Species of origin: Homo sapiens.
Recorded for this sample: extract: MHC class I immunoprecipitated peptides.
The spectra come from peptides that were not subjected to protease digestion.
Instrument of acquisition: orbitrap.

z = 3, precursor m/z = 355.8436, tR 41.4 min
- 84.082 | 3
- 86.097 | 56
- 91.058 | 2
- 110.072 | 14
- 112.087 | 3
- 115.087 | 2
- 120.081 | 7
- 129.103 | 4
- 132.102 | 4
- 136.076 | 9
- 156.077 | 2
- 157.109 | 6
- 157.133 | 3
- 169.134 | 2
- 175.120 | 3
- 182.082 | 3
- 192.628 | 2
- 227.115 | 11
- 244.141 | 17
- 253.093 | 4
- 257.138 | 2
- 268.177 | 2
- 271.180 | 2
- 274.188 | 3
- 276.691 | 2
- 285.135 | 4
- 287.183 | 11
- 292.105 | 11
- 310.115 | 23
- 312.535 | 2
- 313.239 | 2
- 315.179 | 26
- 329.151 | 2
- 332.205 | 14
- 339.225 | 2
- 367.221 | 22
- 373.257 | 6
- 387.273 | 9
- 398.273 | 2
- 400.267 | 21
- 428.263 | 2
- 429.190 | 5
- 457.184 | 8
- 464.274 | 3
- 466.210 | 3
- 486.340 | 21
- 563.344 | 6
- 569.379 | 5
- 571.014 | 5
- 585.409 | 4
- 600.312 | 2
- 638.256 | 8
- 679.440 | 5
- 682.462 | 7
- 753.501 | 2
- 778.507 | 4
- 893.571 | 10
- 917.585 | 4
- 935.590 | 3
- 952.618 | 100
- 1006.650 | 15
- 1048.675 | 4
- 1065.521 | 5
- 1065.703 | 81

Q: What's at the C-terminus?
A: Tyrosine, symbol Y.

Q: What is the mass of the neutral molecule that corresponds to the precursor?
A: From (m/z − 1.00728) × 3 we get 1064.509 Da.

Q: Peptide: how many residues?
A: Its length is 9 residues.

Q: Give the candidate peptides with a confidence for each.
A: {"SRAIGDHFY": "very strong, 99%"}

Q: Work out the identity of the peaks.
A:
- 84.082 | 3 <?>
- 86.097 | 56 <imm. L/I>
- 91.058 | 2 <?>
- 110.072 | 14 <imm. H>
- 112.087 | 3 <imm. R-NH3>
- 115.087 | 2 <?>
- 120.081 | 7 <imm. F>
- 129.103 | 4 <?>
- 132.102 | 4 <?>
- 136.076 | 9 <imm. Y>
- 156.077 | 2 <?>
- 157.109 | 6 <?>
- 157.133 | 3 <?>
- 169.134 | 2 <?>
- 175.120 | 3 <?>
- 182.082 | 3 <y1>
- 192.628 | 2 <?>
- 227.115 | 11 <b2-NH3>
- 244.141 | 17 <b2>
- 253.093 | 4 <?>
- 257.138 | 2 <?>
- 268.177 | 2 <?>
- 271.180 | 2 <?>
- 274.188 | 3 <?>
- 276.691 | 2 <?>
- 285.135 | 4 <?>
- 287.183 | 11 <a3>
- 292.105 | 11 <?>
- 310.115 | 23 <internal-GDH>
- 312.535 | 2 <?>
- 313.239 | 2 <?>
- 315.179 | 26 <b3>
- 329.151 | 2 <y2>
- 332.205 | 14 <?>
- 339.225 | 2 <?>
- 367.221 | 22 <?>
- 373.257 | 6 <?>
- 387.273 | 9 <?>
- 398.273 | 2 <?>
- 400.267 | 21 <a4>
- 428.263 | 2 <b4>
- 429.190 | 5 <?>
- 457.184 | 8 <internal-GDHF>
- 464.274 | 3 <?>
- 466.210 | 3 <y3>
- 486.340 | 21 <?>
- 563.344 | 6 <?>
- 569.379 | 5 <?>
- 571.014 | 5 <?>
- 585.409 | 4 <?>
- 600.312 | 2 <b6>
- 638.256 | 8 <y5>
- 679.440 | 5 <?>
- 682.462 | 7 <?>
- 753.501 | 2 <?>
- 778.507 | 4 <?>
- 893.571 | 10 <?>
- 917.585 | 4 <?>
- 935.590 | 3 <?>
- 952.618 | 100 <?>
- 1006.650 | 15 <?>
- 1048.675 | 4 <?>
- 1065.521 | 5 <parent>
- 1065.703 | 81 <?>

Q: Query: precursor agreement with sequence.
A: Computed m/z 355.8419, giving +4.7 ppm error.

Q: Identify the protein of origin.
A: Protein phosphatase 1G (PPM1G, O15355), residues 397 to 405.

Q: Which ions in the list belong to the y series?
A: y1, y2, y3 and y5.

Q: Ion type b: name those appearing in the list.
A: b2, b3, b4 and b6.